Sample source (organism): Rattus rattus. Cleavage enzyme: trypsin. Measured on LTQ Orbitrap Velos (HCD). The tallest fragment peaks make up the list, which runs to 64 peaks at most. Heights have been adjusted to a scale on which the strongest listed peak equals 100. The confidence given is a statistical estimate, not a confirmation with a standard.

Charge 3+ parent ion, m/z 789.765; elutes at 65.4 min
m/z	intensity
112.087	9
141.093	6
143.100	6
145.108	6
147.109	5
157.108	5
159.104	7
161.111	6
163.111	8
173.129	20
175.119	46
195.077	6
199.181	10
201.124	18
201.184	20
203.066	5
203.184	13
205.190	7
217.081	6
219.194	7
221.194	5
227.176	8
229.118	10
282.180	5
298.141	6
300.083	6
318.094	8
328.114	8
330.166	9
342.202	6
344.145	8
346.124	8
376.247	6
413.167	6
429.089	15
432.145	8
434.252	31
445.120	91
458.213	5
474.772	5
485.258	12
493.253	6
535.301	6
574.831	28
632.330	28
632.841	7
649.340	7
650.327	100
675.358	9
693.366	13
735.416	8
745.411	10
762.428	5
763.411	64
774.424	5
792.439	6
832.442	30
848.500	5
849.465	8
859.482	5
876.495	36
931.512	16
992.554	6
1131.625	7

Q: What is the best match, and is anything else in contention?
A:
  (itraq8)-ETDLLLDDSLVSLFGNRR 0.99

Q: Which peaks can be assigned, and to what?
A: 112.087 [imm R-NH3], 157.108 [y_1-H2O], 173.129 [int(SL-CO)], 175.119 [y_1], 199.181 [int(LL-CO)], 201.124 [int(SL)], 203.066 [int(DS)], 217.081 [int(TD)], 227.176 [int(LL)], 229.118 [int(DL)], 300.083 [int(DDS-H2O)], 318.094 [int(DDS)], 330.166 [int(TDL)], 342.202 [int(DLL)], 344.145 [int(LDD)], 434.252 [b_1], 474.772 [y_8++], 485.258 [y_4-NH3], 535.301 [b_2], 574.831 [y_10++], 632.330 [y_11++], 632.841 [y_11++ isotope], 649.340 [y_5], 650.327 [b_3], 735.416 [a_4], 745.411 [b_4-H2O], 762.428 [y_6], 763.411 [b_4], 832.442 [y_7-NH3], 848.500 [a_5], 849.465 [y_7], 859.482 [y_15++], 876.495 [b_5], 931.512 [y_8-NH3], 1131.625 [y_10-NH3]

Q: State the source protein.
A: Peroxiredoxin-5, mitochondrial (Prdx5, Q9R063, Rattus norvegicus), residues 159 to 176.

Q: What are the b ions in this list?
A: b1, b2, b3, b4 and b5.